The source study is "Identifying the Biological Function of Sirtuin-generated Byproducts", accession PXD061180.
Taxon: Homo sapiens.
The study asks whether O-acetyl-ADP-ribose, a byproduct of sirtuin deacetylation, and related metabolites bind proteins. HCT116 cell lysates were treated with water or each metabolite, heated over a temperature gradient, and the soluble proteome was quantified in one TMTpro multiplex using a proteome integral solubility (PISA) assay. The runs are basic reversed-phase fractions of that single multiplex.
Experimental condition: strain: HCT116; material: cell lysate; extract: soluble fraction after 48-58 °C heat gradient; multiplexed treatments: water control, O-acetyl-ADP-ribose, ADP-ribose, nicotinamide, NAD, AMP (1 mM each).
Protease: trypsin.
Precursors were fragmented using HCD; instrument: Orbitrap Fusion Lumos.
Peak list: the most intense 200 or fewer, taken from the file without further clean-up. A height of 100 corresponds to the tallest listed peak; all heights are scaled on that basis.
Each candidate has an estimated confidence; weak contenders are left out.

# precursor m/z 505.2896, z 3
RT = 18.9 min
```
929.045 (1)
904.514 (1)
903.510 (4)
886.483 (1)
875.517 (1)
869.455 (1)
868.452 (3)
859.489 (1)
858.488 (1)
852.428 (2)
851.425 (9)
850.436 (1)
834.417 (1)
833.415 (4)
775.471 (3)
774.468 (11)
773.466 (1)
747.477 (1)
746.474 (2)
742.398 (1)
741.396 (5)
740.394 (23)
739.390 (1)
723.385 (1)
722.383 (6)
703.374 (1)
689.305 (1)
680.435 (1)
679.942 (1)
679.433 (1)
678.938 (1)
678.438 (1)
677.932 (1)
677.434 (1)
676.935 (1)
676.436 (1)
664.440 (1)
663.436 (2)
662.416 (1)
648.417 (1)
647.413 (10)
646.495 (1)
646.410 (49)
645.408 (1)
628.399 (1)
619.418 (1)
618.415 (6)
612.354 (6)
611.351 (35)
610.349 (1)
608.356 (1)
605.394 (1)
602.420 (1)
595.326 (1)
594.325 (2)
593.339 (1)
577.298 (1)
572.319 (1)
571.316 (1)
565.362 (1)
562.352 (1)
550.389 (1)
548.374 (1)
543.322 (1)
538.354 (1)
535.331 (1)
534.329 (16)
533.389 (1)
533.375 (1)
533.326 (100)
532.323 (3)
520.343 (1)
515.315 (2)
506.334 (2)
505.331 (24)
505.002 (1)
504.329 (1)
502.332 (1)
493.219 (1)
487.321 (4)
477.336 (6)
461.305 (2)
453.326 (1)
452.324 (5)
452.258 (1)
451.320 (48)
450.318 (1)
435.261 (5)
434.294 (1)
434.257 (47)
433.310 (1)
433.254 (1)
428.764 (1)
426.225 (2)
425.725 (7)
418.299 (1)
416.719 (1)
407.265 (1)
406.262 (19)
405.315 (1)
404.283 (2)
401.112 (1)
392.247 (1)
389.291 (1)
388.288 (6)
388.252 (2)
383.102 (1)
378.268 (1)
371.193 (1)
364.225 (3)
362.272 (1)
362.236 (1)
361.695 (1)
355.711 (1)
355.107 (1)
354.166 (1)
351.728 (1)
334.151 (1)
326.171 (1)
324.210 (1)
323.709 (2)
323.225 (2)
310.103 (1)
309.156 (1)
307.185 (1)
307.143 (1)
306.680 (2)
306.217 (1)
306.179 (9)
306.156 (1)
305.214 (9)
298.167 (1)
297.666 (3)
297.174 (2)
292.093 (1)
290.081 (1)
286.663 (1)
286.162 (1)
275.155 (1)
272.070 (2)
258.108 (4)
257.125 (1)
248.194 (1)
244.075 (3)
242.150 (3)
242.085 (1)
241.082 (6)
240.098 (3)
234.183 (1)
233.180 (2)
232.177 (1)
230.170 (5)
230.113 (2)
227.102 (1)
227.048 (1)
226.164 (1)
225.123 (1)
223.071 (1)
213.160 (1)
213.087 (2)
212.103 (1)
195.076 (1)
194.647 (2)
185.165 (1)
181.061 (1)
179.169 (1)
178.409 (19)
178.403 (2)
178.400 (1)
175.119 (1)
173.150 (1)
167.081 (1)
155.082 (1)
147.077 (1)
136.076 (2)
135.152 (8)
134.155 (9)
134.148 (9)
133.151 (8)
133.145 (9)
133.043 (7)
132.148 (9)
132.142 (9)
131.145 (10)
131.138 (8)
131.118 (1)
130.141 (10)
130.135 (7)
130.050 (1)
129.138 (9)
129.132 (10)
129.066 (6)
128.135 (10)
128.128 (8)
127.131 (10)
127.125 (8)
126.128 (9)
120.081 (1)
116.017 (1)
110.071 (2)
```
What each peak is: y1 +K[TMTpro] at 451.320; y1++ at 226.164; y2 +C[Carbamidomethyl] at 611.351; y2++ at 306.179; y3 +E at 740.394; y4 +Q at 868.452; b1 +[TMTpro]-E at 434.257; b2 +V at 533.326; b3 +L at 646.410; b4 +Q at 774.468; b5 +E at 903.510; y1-H2O at 433.310; y1-NH3 at 434.294; y2-H2O at 593.339; y2-NH3 at 594.325; y2-NH3++ at 297.666; y3-H2O at 722.383; y3-H2O++ at 361.695; y4-H2O at 850.436; y4-NH3 at 851.425; y4-H2O++ at 425.725; b2-H2O at 515.315; b3-H2O at 628.399; b5-NH3 at 886.483; a1 at 406.262; a3 at 618.415; a4 at 746.474; a5 at 875.517; int. VL-CO at 185.165; int. VL at 213.160; int. QE-CO at 230.113; int. QE-H2O at 240.098; int. LQ at 242.150; int. QE at 258.108; int. EC[Carbamidomethyl]-H2O at 272.070; int. EC[Carbamidomethyl] at 290.081; int. LQE at 371.193; imm. C(cam) at 133.043; cleaved tag at 305.214; tag reporter at 126.128; tag reporter at 127.125; tag reporter at 127.131; tag reporter at 128.128; tag reporter at 128.135; tag reporter at 129.132; tag reporter at 129.138; tag reporter at 130.135; tag reporter at 130.141; tag reporter at 131.138; tag reporter at 131.145; tag reporter at 132.142; tag reporter at 132.148; tag reporter at 133.145; tag reporter at 133.151; tag reporter at 134.148; tag reporter at 134.155; tag reporter at 135.152; y2-NH3++ M+1 at 298.167; cleaved tag M+1 at 306.217; y2++ M+1 at 306.680; y2++ M+2 at 307.185; a1 M+1 at 407.265; y4-H2O++ M+1 at 426.225; b1 M+1 at 435.261; y1 M+1 at 452.324; y1 M+2 at 453.326; b2 M+1 at 534.329; b2 M+2 at 535.331; y2-NH3 M+1 at 595.326; y2 M+1 at 612.354; a3 M+1 at 619.418; b3 M+1 at 647.413; b3 M+2 at 648.417; y3-H2O M+1 at 723.385; y3 M+1 at 741.396; y3 M+2 at 742.398; a4 M+1 at 747.477; b4 M+1 at 775.471; y4-NH3 M+1 at 852.428; y4 M+1 at 869.455; b5 M+1 at 904.514
First choice: [TMTpro]-EVLQEC[Carbamidomethyl]K[TMTpro] (99%)
Mods: a TMTpro tag on the N-terminus, carbamidomethylation on C6 and a TMTpro tag on K7; Chemical formula: C53[13C]14H114N12[15N]4O20S; Monoisotopic mass: 1512.8467 Da; Matched intensity: 79%; Bond coverage: 6 of 6; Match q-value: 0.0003; From protein: Protein Dr1 (DR1, Q01658); Protein positions: 89-95; Protein's organism: Homo sapiens; Measured neutral mass: 1512.847 Da; Order not shown by the fragments: none